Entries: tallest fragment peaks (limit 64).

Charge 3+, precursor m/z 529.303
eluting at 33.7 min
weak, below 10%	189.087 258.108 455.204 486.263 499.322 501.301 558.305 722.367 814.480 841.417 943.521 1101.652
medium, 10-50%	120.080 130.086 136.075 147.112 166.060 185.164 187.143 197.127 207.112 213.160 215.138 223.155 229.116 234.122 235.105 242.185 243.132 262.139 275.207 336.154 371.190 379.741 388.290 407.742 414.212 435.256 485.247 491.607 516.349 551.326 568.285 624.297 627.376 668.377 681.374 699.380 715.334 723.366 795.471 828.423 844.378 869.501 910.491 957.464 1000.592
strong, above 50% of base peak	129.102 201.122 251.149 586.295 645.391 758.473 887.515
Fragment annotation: y1-H2O (129.102), y1-NH3 (130.086), Y immonium (136.075), y1 (147.112), internal-TI-CO (187.143), internal-TI-H2O (197.127), internal-YA-CO (207.112), internal-TI (215.138), a2 (223.155), b4-H2O++ (234.122), internal-YA (235.105), internal-LK (242.185), internal-IE (243.132), b2 (251.149), internal-EQ (258.108), y2 (275.207), internal-YAT (336.154), internal-IEQ (371.190), y6++ (379.741), y3 (388.290), b3 (414.212), y7-H2O++ (435.256), b4 (485.247), y12+++ (491.607), y4-NH3 (499.322), y4 (516.349), y9++ (551.326), a5 (558.305), b5-H2O (568.285), b5 (586.295), y5-H2O (627.376), y5 (645.391), y11++ (668.377), b6-H2O (681.374), b6 (699.380), y6 (758.473), b7 (828.423), y7-H2O (869.501), y7 (887.515), y8 (1000.592), y9 (1101.652)
Peptide: LHYATIEIEQLKK [0.99]
Mods: none; Cleavages seen: 12 of 12; Protein: Ectopic P granules protein 2 (epg-2, Q95XR4); Organism: Caenorhabditis elegans; Precursor neutral mass: 1584.887 Da

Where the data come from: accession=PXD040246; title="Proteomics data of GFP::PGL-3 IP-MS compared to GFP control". The material is from Caenorhabditis elegans. Recorded for this sample: material: embryos; treatment: heat stress (26 °C); extract: GFP-Trap immunoprecipitation. The sample was digested using trypsin. How were the spectra acquired? On Orbitrap Exploris 480, using HCD.